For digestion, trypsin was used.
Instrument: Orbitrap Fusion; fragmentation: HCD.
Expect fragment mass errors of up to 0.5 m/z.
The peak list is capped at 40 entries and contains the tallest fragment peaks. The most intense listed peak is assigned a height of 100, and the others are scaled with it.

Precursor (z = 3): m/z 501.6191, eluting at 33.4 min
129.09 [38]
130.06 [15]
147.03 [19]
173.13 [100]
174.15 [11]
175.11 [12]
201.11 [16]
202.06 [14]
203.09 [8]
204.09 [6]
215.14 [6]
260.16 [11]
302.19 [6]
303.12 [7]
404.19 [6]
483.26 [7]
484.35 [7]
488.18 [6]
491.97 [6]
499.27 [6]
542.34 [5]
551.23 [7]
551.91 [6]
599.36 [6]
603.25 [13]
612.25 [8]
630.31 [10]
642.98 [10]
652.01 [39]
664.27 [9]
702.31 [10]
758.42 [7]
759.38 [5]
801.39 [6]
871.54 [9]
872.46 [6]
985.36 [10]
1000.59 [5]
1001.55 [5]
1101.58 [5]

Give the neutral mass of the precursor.
Mass (neutral) 1501.835 Da, computed as (m/z − 1.00728) × 3.

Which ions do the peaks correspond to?
y(1) 147.03
y(2) 260.16
y(5) 630.31
y(6) 758.42
y(7) 871.54
y(8) 1000.59
y(9) 1101.58
y(9)^2 551.23
y(11)^2 652.01
b(2) 201.11
y(1)-18 129.09
y(4)-18 483.26
y(5)-18 612.25
y(9)-18^2 542.34
y(10)-18^2 599.36
y(11)-18^2 642.98
a(2) 173.13
y(7) M+1 872.46

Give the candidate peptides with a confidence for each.
#1 SLSNTELKEQLLK	99%

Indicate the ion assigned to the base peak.
The signal at m/z 173.13 corresponds to a(2), namely the first 2 residues (SL), charge 1+, minus CO.